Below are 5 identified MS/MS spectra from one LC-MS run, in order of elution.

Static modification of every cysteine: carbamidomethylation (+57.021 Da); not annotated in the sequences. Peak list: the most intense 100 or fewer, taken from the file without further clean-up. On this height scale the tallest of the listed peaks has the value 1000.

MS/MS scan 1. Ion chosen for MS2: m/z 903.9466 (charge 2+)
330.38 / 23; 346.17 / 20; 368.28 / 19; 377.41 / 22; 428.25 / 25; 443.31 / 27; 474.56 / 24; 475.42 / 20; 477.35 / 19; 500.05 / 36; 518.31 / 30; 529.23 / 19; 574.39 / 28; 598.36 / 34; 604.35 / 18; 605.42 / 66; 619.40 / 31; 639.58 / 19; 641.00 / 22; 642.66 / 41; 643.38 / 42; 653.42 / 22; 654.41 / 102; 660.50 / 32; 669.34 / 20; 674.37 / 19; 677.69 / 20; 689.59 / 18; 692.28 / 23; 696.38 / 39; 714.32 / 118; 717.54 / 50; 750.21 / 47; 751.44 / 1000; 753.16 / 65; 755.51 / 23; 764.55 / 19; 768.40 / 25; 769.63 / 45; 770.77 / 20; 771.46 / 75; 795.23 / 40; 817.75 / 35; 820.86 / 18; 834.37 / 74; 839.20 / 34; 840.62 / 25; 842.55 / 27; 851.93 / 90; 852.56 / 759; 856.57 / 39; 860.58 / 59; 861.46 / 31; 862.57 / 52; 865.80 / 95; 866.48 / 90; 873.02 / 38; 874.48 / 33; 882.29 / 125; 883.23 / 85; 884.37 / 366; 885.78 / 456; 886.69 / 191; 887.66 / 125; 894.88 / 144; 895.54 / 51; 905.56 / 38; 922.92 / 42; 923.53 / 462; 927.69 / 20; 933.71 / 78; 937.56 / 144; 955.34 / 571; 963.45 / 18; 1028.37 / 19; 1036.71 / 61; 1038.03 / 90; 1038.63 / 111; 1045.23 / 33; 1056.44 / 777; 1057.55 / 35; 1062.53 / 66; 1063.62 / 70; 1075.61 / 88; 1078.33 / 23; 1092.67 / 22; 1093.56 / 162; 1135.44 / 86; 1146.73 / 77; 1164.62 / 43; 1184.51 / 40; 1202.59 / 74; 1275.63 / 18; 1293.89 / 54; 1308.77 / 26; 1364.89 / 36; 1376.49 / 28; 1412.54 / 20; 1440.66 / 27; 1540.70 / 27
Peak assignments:
y6: 654.41
y7 +P: 751.44
y8 +T: 852.56
y9 +A: 923.53
y11 +GI: 1093.56
y12 +A: 1164.62
b6: 443.31
b8 +AE: 643.38
b9 +A: 714.32
b10 +G: 771.46
b11 +I: 884.37
b12 +A: 955.34
b13 +T: 1056.44
b17: 1440.66
y8-H2O: 834.37
y11-H2O: 1075.61
y13-H2O: 1275.63
b9-H2O: 696.38
b11-H2O: 866.48
b12-H2O: 937.56
b13-H2O: 1038.63
b14-H2O: 1135.44
precursor-H2O++: 894.88
b13 13C: 1057.55
Match: AAAASAAEAGIATPGTEGER(+6.02)
Posterior probability: 99%
Elemental formula: C67[13C]6H121N23O30
Calculated monoisotopic mass: 1805.8851 Da
Explained intensity: 60%

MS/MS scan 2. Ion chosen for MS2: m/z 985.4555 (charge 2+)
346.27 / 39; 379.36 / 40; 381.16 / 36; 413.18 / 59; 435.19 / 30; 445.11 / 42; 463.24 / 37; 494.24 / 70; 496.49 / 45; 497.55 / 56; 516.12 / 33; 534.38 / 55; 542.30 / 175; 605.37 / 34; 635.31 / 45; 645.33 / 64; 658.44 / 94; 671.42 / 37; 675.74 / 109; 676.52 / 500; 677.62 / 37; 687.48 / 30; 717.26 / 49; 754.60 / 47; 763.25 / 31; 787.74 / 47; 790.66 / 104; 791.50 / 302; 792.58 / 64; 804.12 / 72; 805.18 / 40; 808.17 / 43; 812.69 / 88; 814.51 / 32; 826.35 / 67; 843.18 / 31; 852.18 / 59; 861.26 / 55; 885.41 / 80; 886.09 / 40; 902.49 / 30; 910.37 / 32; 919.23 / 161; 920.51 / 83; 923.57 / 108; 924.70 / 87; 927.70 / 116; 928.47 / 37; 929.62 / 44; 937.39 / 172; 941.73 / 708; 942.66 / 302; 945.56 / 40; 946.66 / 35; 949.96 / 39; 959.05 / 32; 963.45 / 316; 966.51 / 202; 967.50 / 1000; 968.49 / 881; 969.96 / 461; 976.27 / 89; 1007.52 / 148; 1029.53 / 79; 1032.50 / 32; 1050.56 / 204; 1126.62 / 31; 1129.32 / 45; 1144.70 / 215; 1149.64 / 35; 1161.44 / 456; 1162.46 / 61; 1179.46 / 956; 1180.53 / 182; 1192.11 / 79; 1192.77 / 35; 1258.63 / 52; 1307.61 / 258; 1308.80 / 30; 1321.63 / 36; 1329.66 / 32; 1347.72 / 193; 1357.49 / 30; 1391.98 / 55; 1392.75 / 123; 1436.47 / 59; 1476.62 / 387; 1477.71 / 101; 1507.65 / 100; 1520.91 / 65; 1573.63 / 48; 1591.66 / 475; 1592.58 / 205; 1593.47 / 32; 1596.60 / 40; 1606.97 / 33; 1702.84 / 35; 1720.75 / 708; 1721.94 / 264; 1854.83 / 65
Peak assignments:
y3 +EK(+6.02)P: 379.36
y4 +D: 494.24
y7 +PAE: 791.50
y8 +E: 920.51
y9 +S: 1007.52
y10 +H: 1144.70
y11 +Y: 1307.61
y13 +AE: 1507.65
y13++: 754.60
y14++ +V: 804.12
y15++ +Y: 885.41
y16++ +L: 941.73
b4: 463.24
b5 +A: 534.38
b7 +EY: 826.35
b8 +H: 963.45
b9 +S: 1050.56
b10 +E: 1179.46
b12 +PA: 1347.72
b13 +E: 1476.62
b14 +D: 1591.66
b15 +E: 1720.75
b16 +K(+6.02): 1854.83
y5-H2O: 605.37
y8-H2O: 902.49
y10-H2O: 1126.62
b3-H2O: 346.27
b6-H2O: 645.33
b8-H2O: 945.56
b9-H2O: 1032.50
b10-H2O: 1161.44
b11-H2O: 1258.63
b12-H2O: 1329.66
b14-H2O: 1573.63
b15-H2O: 1702.84
a4: 435.19
a6: 635.31
precursor-H2O++: 976.27
y7 13C: 792.58
b10-H2O 13C: 1162.46
b10 13C: 1180.53
y11 13C: 1308.80
b13 13C: 1477.71
b14 13C: 1592.58
b15 13C: 1721.94
Match: SLYVAEYHSEPAEDEK(+6.02)P
Posterior probability: 99%
Elemental formula: C81[13C]6H126N20O32
Calculated monoisotopic mass: 1968.9048 Da
Explained intensity: 54%
Protein match: Probable ATP-dependent RNA helicase DDX6 (Ddx6, P54823)
Residues: 467-483

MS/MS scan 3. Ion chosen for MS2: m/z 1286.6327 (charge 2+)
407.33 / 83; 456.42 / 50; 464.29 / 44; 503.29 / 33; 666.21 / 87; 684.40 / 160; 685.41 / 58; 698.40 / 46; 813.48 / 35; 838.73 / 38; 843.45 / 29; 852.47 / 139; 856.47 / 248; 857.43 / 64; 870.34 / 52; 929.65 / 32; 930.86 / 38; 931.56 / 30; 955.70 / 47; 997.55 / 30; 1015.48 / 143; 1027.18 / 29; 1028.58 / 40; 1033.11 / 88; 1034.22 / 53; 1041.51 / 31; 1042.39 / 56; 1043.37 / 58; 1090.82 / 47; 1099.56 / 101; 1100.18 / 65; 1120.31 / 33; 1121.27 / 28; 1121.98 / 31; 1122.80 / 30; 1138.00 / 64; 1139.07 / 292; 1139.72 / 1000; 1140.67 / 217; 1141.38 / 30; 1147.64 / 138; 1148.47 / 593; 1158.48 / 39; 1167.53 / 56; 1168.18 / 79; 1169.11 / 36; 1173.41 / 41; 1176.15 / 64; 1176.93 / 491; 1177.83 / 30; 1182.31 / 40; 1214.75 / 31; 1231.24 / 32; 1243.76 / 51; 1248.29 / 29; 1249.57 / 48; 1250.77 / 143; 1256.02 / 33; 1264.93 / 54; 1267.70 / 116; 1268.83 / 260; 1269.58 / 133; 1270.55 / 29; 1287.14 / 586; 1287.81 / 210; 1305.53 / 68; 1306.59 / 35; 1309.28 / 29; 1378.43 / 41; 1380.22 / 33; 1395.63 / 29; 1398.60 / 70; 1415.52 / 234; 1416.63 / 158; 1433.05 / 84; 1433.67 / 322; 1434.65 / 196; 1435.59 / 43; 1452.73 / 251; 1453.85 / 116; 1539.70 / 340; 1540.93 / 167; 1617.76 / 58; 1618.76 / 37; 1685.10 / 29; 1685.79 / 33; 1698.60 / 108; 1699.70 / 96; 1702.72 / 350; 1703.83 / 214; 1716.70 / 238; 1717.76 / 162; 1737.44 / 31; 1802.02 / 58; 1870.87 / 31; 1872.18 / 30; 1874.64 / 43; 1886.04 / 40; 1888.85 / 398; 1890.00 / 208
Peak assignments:
y4: 456.42
y6 +EI: 698.40
y8 +GT: 856.47
y9 +V: 955.70
y11 +PS: 1139.72
y12 +Q: 1267.70
y13 +Q: 1395.63
y14 +G: 1452.73
y15 +S: 1539.70
y16 +Y: 1702.72
y17 +V: 1802.02
y18 +S: 1888.85
y21++ +PPD: 1099.56
y22++ +P: 1148.47
y23++ +G: 1176.93
b7: 684.40
b9 +SV: 870.34
b11 +YS: 1120.31
b13 +GQ: 1305.53
b14 +Q: 1433.67
b16 +PS: 1617.76
b17 +V: 1716.70
b19 +GT: 1874.64
y12-H2O: 1249.57
y12-NH3: 1250.77
y16-NH3: 1685.79
y18-H2O: 1870.87
y22-H2O++: 1139.07
b7-H2O: 666.21
b10-H2O: 1015.48
b14-H2O: 1415.52
b17-H2O: 1698.60
b7 13C: 685.41
y8 13C: 857.43
b11 13C: 1121.27
y11 13C: 1140.67
b13 13C: 1306.59
b14 13C: 1434.65
y14 13C: 1453.85
b16 13C: 1618.76
y16 13C: 1703.83
b17 13C: 1717.76
y18 13C: 1890.00
Match: YGGPPPDSVYSGQQPSVGTEIFVGK(+6.02)
Posterior probability: 99%
Elemental formula: C110[13C]6H172N28O38
Calculated monoisotopic mass: 2571.2589 Da
Explained intensity: 65%
Protein match: Heterogeneous nuclear ribonucleoprotein Q (Syncrip, Q7TMK9)
Residues: 144-168

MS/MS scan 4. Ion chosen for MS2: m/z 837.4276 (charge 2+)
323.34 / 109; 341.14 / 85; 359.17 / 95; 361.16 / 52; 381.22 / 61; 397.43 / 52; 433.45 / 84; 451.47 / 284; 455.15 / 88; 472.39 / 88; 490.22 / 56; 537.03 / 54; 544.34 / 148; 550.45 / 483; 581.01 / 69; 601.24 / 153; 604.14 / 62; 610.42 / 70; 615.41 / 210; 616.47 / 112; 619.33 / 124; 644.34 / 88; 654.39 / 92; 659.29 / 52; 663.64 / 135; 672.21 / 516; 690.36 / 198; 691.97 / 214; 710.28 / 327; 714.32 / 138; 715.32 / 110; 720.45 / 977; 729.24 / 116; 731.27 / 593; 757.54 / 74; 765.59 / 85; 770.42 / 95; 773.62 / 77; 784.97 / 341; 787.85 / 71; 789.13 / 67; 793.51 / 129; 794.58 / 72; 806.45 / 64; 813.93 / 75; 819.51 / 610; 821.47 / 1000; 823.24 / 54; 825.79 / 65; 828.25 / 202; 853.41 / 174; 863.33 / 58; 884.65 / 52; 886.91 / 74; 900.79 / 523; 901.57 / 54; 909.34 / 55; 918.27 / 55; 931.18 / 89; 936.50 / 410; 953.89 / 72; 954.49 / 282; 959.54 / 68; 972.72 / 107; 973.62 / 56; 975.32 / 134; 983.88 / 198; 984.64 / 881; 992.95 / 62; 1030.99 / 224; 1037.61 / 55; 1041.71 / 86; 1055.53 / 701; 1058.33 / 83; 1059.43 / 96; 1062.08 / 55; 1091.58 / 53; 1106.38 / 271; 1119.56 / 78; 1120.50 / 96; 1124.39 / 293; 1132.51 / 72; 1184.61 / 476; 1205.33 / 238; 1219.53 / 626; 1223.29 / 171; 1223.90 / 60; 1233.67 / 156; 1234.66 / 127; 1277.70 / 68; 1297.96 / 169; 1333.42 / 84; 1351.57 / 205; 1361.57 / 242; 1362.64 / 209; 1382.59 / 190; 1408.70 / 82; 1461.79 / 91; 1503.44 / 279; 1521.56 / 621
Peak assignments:
y3 +GLK(+6.02): 323.34
y4 +Q: 451.47
y5 +V: 550.45
y6 +I: 663.64
y7 +G: 720.45
y8 +T: 821.47
y9 +Y: 984.64
y10 +A: 1055.53
y11 +E: 1184.61
y12 +L: 1297.96
b4: 490.22
b5 +E: 619.33
b6 +A: 690.36
b7 +Y: 853.41
b8 +T: 954.49
b10 +GI: 1124.39
b12 +VQ: 1351.57
b13 +G: 1408.70
b14 +L: 1521.56
y10-H2O: 1037.61
b3-H2O: 359.17
b5-H2O: 601.24
b6-H2O: 672.21
b10-H2O: 1106.38
precursor-H2O++: 828.25
Match: ESCLEAYTGIVQGLK(+6.02)
Posterior probability: 99%
Elemental formula: C66[13C]6H118N18O25S
Calculated monoisotopic mass: 1672.8438 Da
Explained intensity: 45%
Protein match: Importin subunit beta-1 (Kpnb1, P70168)
Residues: 763-777

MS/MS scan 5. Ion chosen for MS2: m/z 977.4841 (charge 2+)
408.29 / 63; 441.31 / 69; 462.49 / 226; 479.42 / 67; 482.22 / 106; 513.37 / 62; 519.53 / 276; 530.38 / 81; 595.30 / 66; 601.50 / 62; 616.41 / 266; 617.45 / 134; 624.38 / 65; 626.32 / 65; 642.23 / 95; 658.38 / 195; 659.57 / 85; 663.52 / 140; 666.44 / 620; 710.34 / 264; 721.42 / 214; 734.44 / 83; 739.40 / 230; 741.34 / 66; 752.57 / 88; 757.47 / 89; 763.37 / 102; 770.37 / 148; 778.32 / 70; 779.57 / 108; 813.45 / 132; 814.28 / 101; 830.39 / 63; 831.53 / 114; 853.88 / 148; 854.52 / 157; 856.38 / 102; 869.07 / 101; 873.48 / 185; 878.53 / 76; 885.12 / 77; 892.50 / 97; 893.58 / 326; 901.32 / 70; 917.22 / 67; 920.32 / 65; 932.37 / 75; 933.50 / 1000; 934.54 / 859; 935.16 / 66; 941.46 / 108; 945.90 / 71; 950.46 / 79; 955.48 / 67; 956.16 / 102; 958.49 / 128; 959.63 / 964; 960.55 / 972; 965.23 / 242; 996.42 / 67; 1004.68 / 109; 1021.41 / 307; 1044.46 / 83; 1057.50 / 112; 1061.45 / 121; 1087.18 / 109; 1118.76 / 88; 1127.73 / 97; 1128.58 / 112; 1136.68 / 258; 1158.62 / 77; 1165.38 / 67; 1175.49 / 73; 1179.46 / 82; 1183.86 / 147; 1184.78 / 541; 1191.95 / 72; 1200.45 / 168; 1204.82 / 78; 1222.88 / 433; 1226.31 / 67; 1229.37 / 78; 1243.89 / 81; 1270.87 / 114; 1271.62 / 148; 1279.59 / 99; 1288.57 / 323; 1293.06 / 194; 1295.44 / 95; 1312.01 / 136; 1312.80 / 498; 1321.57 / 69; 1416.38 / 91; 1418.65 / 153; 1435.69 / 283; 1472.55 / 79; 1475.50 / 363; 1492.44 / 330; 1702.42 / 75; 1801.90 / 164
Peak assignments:
y4: 462.49
y5 +G: 519.53
y6 +F: 666.44
y7 +I: 779.57
y8 +N: 893.58
y9 +Q: 1021.41
y10 +Y: 1184.78
y11 +Q: 1312.80
y12 +Y: 1475.50
y14++ +DA: 831.53
b3 +YED: 408.29
b4 +A: 479.42
b5 +Y: 642.23
b6 +Q: 770.37
b7 +Y: 933.50
b8 +Q: 1061.45
b9 +N: 1175.49
b10 +I: 1288.57
b11 +F: 1435.69
b12 +G: 1492.44
b15 +PLV: 1801.90
y9-NH3: 1004.68
b5-H2O: 624.38
b8-NH3: 1044.46
b9-NH3: 1158.62
b10-NH3: 1271.62
b11-NH3: 1418.65
Match: YEDAYQYQNIFGPLVK(+6.02)
Posterior probability: 99%
Elemental formula: C86[13C]6H130N20O27
Calculated monoisotopic mass: 1952.9616 Da
Explained intensity: 38%
Protein match: Regulator of nonsense transcripts 1 (Upf1, Q9EPU0)
Residues: 291-306

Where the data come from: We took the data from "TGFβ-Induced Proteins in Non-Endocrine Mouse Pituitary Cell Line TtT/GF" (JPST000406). Origin (species): Mus musculus. Peptides were produced with trypsin as the protease. Measurements were performed with LTQ Orbitrap as the instrument. Fragments were measured at unit resolution, so match them within 0.5 m/z.